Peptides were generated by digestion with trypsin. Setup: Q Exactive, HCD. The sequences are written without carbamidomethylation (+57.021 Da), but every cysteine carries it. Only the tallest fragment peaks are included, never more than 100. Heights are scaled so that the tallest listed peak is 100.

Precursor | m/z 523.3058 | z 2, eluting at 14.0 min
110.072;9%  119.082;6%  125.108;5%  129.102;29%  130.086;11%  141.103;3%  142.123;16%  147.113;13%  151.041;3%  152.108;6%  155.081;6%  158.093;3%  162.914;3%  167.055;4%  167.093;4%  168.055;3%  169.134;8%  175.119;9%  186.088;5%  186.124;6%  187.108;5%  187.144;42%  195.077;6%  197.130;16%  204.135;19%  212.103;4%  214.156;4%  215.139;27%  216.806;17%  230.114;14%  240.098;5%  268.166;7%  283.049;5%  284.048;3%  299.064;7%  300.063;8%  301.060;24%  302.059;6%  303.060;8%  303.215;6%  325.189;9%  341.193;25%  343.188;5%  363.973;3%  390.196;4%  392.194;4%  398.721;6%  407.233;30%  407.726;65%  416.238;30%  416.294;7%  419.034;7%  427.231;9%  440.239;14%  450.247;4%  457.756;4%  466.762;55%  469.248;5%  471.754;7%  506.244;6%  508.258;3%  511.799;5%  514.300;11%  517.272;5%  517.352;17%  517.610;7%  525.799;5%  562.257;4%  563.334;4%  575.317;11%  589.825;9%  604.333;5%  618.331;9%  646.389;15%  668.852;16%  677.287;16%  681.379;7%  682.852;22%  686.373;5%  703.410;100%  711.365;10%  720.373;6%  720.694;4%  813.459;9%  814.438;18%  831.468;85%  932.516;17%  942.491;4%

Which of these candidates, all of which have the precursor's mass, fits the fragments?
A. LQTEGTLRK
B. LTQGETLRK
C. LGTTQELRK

(B)
The b and y ions that match come to 8 for A, 11 for B and 6 for C.

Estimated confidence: 99%
Peak labels:
y6 703.410
y7 831.468
y7-NH3++ 407.726
y8++ 466.762
a2 187.144
y7++ 416.238
y7-H2O++ 407.233
y1-H2O 129.102
b2 215.139
y7-NH3 814.438
y8 932.516
b2-H2O 197.130
y5 646.389
internal-TQ 230.114
y1 147.113
y1-NH3 130.086
prec-H2O++ 514.300
y7-H2O 813.459
b3-H2O 325.189
y3 416.294
y2 303.215
internal-QG 186.088
b8++ 450.247
y8-H2O++ 457.756
internal-TQ-H2O 212.103
internal-QG-CO 158.093